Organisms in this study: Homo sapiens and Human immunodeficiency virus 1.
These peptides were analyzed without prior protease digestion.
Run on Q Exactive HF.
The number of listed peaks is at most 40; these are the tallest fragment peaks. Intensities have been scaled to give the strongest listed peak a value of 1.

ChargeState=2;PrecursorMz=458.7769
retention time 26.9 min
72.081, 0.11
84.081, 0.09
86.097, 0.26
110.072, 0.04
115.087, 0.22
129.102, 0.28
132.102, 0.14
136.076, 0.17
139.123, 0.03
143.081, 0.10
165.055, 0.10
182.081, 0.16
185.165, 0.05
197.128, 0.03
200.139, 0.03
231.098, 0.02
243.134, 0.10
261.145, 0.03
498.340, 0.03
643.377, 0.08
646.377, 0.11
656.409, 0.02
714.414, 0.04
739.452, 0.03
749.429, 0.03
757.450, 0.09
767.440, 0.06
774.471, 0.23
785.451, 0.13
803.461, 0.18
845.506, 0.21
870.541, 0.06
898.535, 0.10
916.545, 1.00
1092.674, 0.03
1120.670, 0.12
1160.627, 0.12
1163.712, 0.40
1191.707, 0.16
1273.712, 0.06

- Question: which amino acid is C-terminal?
  L/I, that is, leucine or isoleucine.

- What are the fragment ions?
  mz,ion
132.102,y1+ +I
261.145,y2+ +E
646.377,y6+
774.471,y7+ +K
845.506,y8+ +A
143.081,b2+ +AA
200.139,b4++ +KK
498.340,b5+ +V
656.409,b7+ +GT
785.451,b8+ +E
243.134,y2-H2O+
757.450,y7-NH3+
767.440,b8-H2O+
115.087,a2+
916.545,prec+
72.081,imm. V
84.081,imm. K-NH3
86.097,imm. L/I

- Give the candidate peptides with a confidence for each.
  AAKKVGTEI
Est. probability: 99%

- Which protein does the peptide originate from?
  Rod cGMP-specific 3',5'-cyclic phosphodiesterase subunit beta (PDE6B, P35913, Homo sapiens), residues 831 to 839.

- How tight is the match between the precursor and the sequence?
  The computed m/z is 458.7767; the error is therefore +0.3 ppm.